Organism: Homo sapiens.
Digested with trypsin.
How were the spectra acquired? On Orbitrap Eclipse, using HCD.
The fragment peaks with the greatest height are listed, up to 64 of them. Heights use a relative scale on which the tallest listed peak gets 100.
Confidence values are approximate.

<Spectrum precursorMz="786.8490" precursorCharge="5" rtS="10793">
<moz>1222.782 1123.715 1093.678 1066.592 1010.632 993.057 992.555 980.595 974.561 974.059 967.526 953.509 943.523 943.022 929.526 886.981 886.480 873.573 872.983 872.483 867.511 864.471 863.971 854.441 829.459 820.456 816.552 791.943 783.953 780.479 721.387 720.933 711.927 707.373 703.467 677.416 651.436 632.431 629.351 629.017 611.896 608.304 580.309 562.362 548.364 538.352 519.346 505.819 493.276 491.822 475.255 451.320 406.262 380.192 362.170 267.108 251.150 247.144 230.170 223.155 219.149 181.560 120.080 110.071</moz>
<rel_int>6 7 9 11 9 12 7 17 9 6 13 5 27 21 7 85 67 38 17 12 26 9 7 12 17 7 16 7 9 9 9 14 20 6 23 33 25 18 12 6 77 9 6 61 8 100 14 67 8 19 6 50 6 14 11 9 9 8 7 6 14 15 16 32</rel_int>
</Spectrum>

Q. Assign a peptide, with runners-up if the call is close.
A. [TMTpro]-TIIALGHLVMSC[Carbamidomethyl]GNIVFVDLIEHLLSELSK[TMTpro]
Est. probability: 0.99

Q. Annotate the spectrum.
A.
- 451.320: y1
- 538.352: y2
- 651.436: y3
- 780.479: y4
- 867.511: y5
- 980.595: y6
- 1093.678: y7
- 974.059: y14(2+)
- 406.262: b1
- 519.346: b2
- 632.431: b3
- 703.467: b4
- 816.552: b5
- 873.573: b6
- 1010.632: b7
- 505.819: b7(2+)
- 1123.715: b8
- 562.362: b8(2+)
- 1222.782: b9
- 611.896: b9(2+)
- 677.416: b10(2+)
- 720.933: b11(2+)
- 829.459: b13(2+)
- 886.480: b14(2+)
- 943.022: b15(2+)
- 992.555: b16(2+)
- 711.927: b11-18(2+)
- 791.943: b12-18(2+)
- 820.456: b13-18(2+)
- 219.149: internal VF-28
- 223.155: internal HL-28
- 247.144: internal VF
- 251.150: internal HL
- 267.108: internal EH
- 362.170: internal FVD
- 380.192: internal IEH
- 475.255: internal FVDL
- 493.276: internal LIEH
- 110.071: immonium H
- 120.080: immonium F
- 886.981: b14(2+) iso1
- 943.523: b15(2+) iso1
- 974.561: y14(2+) iso1
- 993.057: b16(2+) iso1